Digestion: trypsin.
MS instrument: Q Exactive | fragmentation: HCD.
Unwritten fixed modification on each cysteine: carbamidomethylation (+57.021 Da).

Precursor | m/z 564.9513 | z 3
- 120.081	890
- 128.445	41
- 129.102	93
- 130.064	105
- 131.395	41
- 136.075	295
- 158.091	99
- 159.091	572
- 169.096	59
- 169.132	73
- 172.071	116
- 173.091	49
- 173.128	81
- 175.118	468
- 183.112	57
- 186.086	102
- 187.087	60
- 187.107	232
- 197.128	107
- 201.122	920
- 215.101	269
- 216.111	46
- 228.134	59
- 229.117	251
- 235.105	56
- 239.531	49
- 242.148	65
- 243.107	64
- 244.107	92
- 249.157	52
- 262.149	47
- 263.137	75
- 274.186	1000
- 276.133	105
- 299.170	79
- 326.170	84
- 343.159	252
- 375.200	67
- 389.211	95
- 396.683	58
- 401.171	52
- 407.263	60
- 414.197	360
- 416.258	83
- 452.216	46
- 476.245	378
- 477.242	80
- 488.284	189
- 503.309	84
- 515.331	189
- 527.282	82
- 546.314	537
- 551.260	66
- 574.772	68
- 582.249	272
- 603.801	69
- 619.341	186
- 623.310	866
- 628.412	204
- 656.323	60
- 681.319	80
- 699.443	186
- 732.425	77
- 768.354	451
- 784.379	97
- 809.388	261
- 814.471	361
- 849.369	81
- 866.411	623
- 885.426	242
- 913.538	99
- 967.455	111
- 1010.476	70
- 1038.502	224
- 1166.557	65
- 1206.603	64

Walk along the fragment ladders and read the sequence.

With a charge of 3+, the precursor at m/z 564.9513 amounts to 1691.832 Da as a neutral molecule.

y ladder (C-terminus first), start = water + proton (19.018):
y1 175.118: +156.100 = R
y2 274.186: +99.068 = V
y3 389.211: +115.025 = D
y4 476.245: +87.034 = S
y5 623.310: +147.065 = F
y6 809.388: +186.078 = W
y7 866.411: +57.023 = G
y8 967.455: +101.044 = T
y9 1038.502: +71.047 = A
y10 1166.557: +128.055 = Q
What remains between the final y ion and the whole peptide (MH+)? 526.28 = residues left unassigned

b series from the N-terminal end, starting value H+ (1.007):
b2 229.117: +228.110 = a gap that fits D + L/I, or E + V, or M + P (order open)
b3 343.159: +114.042 = N
b4 414.197: +71.038 = A
b5 527.282: +113.085 = L/I

So far the sequence reads <gap 228.110>NALQATGWFSDVR, with masses in place of the unread parts. Any L could be I.

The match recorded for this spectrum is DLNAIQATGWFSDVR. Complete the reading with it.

228.110 Da is DL, whose residues add up to 228.111.
Peptide mass: 1691.827 Da (calculated).

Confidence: 99%
Labelled peaks: immonium F 120.081, y1-NH3 158.091, immonium W 159.091, internal-AT 173.091, y1 175.118, internal-NA 186.086, internal-DV-CO 187.107, a2 201.122, internal-DV 215.101, internal-GW-CO 216.111, internal-LN 228.134, b2 229.117, internal-FS 235.105, internal-IQ 242.148, internal-GW 244.107, y2 274.186, internal-LNA 299.170, b3 343.159, y3 389.211, y6-NH3++ 396.683, b4 414.197, y4 476.245, b5 527.282, y10-H2O++ 574.772, y5 623.310, y6 809.388, y7 866.411, y8 967.455, y9 1038.502, y10 1166.557